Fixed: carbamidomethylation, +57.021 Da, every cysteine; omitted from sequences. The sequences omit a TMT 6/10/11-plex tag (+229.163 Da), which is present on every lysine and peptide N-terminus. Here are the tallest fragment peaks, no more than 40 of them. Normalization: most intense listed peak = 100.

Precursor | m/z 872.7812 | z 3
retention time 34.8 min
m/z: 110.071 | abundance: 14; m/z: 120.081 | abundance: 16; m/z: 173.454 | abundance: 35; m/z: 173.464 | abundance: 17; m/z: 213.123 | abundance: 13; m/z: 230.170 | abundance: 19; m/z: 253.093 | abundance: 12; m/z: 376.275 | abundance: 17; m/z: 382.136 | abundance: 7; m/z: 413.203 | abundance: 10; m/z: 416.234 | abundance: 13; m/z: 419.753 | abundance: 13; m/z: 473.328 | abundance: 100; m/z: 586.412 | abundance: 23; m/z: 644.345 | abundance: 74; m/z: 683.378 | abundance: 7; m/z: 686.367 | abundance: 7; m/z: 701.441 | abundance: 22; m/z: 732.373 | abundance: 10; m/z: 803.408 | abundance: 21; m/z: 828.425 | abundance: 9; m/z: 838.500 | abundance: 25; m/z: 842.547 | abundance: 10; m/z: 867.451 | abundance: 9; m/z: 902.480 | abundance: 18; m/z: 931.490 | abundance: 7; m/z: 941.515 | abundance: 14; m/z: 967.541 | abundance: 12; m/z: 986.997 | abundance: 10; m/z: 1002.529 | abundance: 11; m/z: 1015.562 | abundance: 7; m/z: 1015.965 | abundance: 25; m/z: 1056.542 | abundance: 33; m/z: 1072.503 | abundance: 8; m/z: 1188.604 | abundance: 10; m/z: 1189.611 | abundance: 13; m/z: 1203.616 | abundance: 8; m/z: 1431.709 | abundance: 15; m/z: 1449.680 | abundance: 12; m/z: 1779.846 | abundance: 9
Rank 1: ADLDPSLDFMDSLEHDIPK (confidence 99%)
Mods: only the fixed ones
Molecular formula: C110[13C]8H184N24[15N]2O38S
Share of listed intensity explained: 69%
Bond coverage: 13 of 18
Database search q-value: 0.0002
Protein: Radial spoke head protein 9 homolog (RSPH9, Q9H1X1)
Protein's organism: Homo sapiens
Observed mass: 2615.322 Da
Residues the ladder does not order: A1-D2, L3-D4, P5-S6, M10-D11, S12-L13
Peak annotations:
110.071,imm H
120.081,imm F
230.170,intact tag
253.093,int(HD)
376.275,y1
382.136,int(EHD)
413.203,int(LDPS)
416.234,b2
419.753,y5²⁺
473.328,y2
586.412,y3
644.345,b4
701.441,y4
828.425,b6
838.500,y5
941.515,b7
967.541,y6
986.997,y15²⁺
1015.965,b16²⁺
1056.542,b8
1072.503,b17²⁺
1203.616,b9
1449.680,b11

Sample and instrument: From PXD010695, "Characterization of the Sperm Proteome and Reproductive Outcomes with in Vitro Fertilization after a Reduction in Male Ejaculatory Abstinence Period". Sample from Homo sapiens. Recorded for this sample: material: sperm from semen; clinical group: normal. The digesting enzyme was trypsin. Data were collected with HCD fragmentation on Orbitrap Fusion.